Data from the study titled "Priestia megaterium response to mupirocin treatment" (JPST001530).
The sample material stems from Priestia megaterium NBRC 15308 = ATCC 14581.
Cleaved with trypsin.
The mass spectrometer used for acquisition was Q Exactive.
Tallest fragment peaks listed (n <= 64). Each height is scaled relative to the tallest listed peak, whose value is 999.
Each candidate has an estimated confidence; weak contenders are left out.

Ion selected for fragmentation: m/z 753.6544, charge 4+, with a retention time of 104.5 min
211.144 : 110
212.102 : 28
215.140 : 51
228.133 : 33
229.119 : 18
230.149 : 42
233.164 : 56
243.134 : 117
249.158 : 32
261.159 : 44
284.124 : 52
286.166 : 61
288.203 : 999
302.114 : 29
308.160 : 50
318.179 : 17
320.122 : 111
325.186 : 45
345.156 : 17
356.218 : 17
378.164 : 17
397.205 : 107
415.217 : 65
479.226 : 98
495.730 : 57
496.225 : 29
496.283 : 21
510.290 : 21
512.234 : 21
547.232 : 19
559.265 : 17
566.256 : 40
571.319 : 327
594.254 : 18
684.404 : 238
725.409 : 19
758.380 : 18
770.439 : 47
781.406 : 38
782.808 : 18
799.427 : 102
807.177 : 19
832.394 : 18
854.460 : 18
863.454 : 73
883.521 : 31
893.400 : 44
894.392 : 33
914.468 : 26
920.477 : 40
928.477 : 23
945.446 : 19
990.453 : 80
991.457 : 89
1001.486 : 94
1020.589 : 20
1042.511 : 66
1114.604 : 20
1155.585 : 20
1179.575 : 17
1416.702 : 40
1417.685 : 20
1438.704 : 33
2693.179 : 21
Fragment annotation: 211.144 internal PL; 212.102 internal NP; 215.140 internal LE-28; 228.133 internal LN; 229.119 internal DI; 230.149 internal TK; 233.164 internal LF-28; 243.134 internal LE; 261.159 internal LF; 284.124 internal PAD; 286.166 y(5)^2; 288.203 y(2); 318.179 internal GLF; 325.186 internal LNP; 356.218 internal LEI; 397.205 b(4)-18; 415.217 b(4); 510.290 b(5)-18; 571.319 y(5); 684.404 y(6); 758.380 y(14)^2; 781.406 b(8)-18; 799.427 b(8); 854.460 y(16)-18^2; 863.454 y(16)^2; 914.468 y(8); 920.477 y(17)^2; 1001.486 y(9); 1155.585 b(22)-18^2; 1416.702 y(13)
Leading candidate: TALEIVDGLFLNPLVGETKSDDIPADIR
Reliability: 0.90
PTMs: none; Formula: C134H219N33O45; Monoisotopic mass: 3010.5863 Da; Backbone bonds with an ion: 11 of 27; From protein: Sulfate adenylyltransferase (sat, A0A0B6AI89); Species: Priestia megaterium; Precursor neutral mass: 3010.588 Da; Residues whose order the peaks leave open: T1-E4, I5-G8, L9-L11, P13-L14, G16-K19, P24-D26, I27-R28
Further peaks fit a co-eluting peptide: GFDVYLLDWGTPGLEDSNMK (3+, m/z 753.02): 320.122 b(3); 479.226 y(4); 594.254 y(5); 893.400 y(8); 990.453 y(9)